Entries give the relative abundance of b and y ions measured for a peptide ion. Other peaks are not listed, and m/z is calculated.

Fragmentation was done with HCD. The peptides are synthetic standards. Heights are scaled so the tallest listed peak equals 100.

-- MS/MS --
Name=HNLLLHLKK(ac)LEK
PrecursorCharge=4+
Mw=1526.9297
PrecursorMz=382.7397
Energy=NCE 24
mass;Rel. Int.;Annotation
147.1128;13;y1
239.6423;2;b4(2+)
252.1091;28;b2
276.1554;7;y2
280.1761;1;y4(2+)
313.1992;39;y7(3+)
344.2236;3;y5(2+)
350.8939;6;y8(3+)
364.7137;14;b6(2+)
365.1932;65;b3
380.5731;11;b9(3+)
388.5885;2;y9(3+)
389.2395;8;y3
400.7657;23;y6(2+)
418.2678;7;b10(3+)
421.2558;2;b7(2+)
426.2832;2;y10(3+)
461.2820;11;b11(3+)
469.2951;100;y7(2+)
478.2773;52;b4
485.3033;5;b8(2+)
525.8372;64;y8(2+)
559.3450;11;y4
570.3560;2;b9(2+)
582.3792;19;y9(2+)
591.3613;21;b5
626.8981;2;b10(2+)
687.4399;15;y5
800.5240;16;y6

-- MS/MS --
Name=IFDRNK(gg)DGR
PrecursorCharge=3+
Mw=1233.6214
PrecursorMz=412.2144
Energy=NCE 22
mass;Rel. Int.;Annotation
232.1404;5;y2
261.1598;4;b2
347.1674;2;y3
430.2283;3;y6(2+)
487.7418;53;y7(2+)
502.2514;1;b7(2+)
561.2759;100;y8(2+)

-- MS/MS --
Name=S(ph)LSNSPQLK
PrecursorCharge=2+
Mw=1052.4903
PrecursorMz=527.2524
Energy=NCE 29
mass;Rel. Int.;Annotation
147.1128;56;y1
260.1969;37;y2
281.0897;21;b2
368.1217;8;b3
388.2554;4;y3
482.1646;3;b4
485.3082;84;y4
572.3402;70;y5
686.3832;60;y6
773.4152;100;y7

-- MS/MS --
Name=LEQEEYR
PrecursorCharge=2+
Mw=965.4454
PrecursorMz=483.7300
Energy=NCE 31
mass;Rel. Int.;Annotation
175.1190;13;y1
243.1339;27;b2
338.1823;31;y2
362.6667;3;y5(2+)
371.1925;3;b3
467.2249;19;y3
596.2675;33;y4
724.3260;100;y5
853.3687;41;y6